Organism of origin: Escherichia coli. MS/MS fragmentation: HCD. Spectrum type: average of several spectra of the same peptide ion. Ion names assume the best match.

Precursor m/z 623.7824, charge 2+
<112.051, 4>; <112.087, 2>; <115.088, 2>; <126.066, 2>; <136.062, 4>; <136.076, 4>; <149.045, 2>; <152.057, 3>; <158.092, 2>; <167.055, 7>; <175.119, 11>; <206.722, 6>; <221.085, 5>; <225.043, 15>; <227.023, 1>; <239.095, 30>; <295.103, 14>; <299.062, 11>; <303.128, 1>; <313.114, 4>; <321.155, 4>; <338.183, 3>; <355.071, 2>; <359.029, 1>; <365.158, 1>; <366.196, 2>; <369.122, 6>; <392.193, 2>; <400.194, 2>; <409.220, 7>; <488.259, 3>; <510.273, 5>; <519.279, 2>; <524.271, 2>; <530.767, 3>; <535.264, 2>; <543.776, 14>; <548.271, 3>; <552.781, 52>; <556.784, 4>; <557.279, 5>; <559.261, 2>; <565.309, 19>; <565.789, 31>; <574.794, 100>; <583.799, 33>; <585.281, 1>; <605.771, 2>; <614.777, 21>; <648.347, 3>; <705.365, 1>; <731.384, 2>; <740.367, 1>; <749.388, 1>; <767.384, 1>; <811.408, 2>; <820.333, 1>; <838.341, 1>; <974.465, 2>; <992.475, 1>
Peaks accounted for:
m/z 175.12: y1
m/z 338.18: y2
m/z 409.22: y3
m/z 565.31: y5
m/z 559.26: y10^2+
m/z 400.19: b4
m/z 838.34: b8
m/z 158.09: y1-17
m/z 321.16: y2-17
m/z 392.19: y3-17
m/z 648.35: y6-98
m/z 749.39: y7-98
m/z 510.27: y10-98^2+
m/z 740.37: b8-98
m/z 820.33: b8-18
m/z 811.41: b9-98
m/z 974.47: b10-98
m/z 574.79: parent-98^2+
m/z 614.78: parent-18^2+
m/z 112.09: imm. R-17
m/z 136.08: imm. Y
ID: EGGRTT[Phospho]GVAYR (prob. 70%); alternatively EGGRT[Phospho]TGVAYR (prob. 30%)
The fragments leave the site open.
Species: Escherichia coli